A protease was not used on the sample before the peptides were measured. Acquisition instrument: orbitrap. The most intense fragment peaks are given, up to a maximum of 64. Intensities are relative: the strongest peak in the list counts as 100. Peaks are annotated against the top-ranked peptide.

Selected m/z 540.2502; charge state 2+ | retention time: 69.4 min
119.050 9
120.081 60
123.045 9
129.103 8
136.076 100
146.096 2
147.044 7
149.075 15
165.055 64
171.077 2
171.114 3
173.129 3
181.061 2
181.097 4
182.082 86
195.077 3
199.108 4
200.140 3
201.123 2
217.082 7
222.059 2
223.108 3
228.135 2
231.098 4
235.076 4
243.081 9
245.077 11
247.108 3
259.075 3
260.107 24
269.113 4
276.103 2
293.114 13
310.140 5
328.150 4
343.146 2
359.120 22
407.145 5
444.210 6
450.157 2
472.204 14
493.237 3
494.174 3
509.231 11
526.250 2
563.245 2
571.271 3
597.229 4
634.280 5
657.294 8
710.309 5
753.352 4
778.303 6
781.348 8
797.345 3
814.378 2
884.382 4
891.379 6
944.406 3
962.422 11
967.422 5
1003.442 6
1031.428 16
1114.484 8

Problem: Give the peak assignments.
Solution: {"182.08": "y1 +Y", "509.23": "y4 +PTE", "245.08": "b2 +DE", "359.12": "b3 +N", "472.20": "b4 +I", "571.27": "b5 +V", "293.11": "y2-H2O", "217.08": "a2", "444.21": "a4", "171.11": "int. PT-CO", "181.10": "int. PT-H2O", "199.11": "int. PT", "200.14": "int. NI-CO", "228.14": "int. NI", "231.10": "int. TE", "310.14": "int. PTE-H2O", "328.15": "int. PTE", "136.08": "imm Y"}

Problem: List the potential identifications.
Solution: DENIVPTEY
Estimated probability: 99%

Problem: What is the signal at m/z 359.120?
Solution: That peak, m/z 359.120, is b3: the first 3 residues (DEN), charge 1+.

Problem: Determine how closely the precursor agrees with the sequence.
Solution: The deviation from the calculated m/z of 540.2482 is +3.7 ppm.

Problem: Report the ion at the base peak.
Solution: You are looking at imm Y at m/z 136.076, which corresponds to the immonium ion of tyrosine.

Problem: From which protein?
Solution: RNA helicase aquarius (AQR, O60306), residues 435 to 443.